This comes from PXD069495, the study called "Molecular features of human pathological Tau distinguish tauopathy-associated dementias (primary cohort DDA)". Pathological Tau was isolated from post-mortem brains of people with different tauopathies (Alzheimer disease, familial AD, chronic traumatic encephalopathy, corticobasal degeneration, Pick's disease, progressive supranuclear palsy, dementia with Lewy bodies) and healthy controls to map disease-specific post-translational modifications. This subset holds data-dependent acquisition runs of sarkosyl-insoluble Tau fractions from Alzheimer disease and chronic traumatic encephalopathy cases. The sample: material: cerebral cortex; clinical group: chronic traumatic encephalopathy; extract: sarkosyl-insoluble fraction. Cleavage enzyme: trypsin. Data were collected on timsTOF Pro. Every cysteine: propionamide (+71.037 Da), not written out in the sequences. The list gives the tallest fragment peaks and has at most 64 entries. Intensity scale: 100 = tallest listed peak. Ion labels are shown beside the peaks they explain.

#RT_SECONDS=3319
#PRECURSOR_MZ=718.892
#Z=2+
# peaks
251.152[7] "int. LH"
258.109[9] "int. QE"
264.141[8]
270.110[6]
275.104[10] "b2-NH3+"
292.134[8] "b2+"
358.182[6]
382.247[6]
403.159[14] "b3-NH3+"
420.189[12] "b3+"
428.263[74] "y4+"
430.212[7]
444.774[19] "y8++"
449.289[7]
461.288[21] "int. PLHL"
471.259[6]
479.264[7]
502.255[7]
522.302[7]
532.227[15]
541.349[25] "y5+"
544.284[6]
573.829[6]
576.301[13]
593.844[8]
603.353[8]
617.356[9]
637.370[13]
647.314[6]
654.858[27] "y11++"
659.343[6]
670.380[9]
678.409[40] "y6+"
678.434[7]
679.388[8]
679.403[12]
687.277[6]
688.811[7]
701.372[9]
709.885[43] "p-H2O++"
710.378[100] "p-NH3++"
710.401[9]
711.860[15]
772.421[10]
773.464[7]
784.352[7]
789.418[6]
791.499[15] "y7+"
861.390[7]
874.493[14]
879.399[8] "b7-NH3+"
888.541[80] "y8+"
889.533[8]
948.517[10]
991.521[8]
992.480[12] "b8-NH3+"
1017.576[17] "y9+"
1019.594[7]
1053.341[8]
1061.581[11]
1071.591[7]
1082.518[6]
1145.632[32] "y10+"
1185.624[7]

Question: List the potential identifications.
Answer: QYQEPLHLPGVR [0.99]